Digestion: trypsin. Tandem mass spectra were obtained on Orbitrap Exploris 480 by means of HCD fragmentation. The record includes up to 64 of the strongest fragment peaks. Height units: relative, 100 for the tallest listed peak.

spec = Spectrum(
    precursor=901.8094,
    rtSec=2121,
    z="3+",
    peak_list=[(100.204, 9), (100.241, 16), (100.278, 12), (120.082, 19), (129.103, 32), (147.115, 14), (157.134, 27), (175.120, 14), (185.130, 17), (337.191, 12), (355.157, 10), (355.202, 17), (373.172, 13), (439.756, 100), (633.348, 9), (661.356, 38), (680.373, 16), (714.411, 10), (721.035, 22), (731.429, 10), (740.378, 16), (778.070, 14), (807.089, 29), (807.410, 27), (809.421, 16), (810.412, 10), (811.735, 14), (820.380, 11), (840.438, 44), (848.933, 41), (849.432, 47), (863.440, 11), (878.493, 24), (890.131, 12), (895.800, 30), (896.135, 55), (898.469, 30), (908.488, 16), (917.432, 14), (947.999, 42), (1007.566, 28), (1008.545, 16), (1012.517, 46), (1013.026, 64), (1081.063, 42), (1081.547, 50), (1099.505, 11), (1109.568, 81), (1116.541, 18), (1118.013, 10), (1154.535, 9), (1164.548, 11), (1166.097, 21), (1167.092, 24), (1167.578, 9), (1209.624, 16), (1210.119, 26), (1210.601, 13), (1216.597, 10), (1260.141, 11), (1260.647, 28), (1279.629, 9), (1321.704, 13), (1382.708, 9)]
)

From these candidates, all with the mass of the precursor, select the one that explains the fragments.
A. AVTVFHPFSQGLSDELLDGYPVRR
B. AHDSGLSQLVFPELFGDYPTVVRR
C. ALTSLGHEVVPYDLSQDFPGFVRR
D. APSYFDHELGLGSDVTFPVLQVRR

The answer is C, ALTSLGHEVVPYDLSQDFPGFVRR.

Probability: 0.99
Assignments: y7++ at 439.76 | y19++ at 1109.57 | y17++ isotope at 1013.03 | precursor-NH3+++ at 896.14 | y14++ isotope at 849.43 | y17++ at 1012.52 | y22+++ at 840.44 | y18++ at 1081.06 | y16++ at 948.00 | y14++ at 848.93 | y11++ at 661.36 | y15++ at 898.47 | precursor-H2O+++ at 895.80 | b10+ at 1007.57 | y22++ isotope at 1260.65 | a2+ at 157.13 | y21++ isotope at 1210.12 | y7+ at 878.49 | y20++ at 1166.10 | imm F at 120.08 | b4-H2O+ at 355.20 | b2+ at 185.13 | b9+ at 908.49 | y21++ at 1209.62 | b7+ at 680.37 | b8+ at 809.42 | y1+ at 175.12 | y11+ at 1321.70 | y22++ at 1260.14 | y6-NH3+ at 714.41 | y6+ at 731.43 | b13+ at 1382.71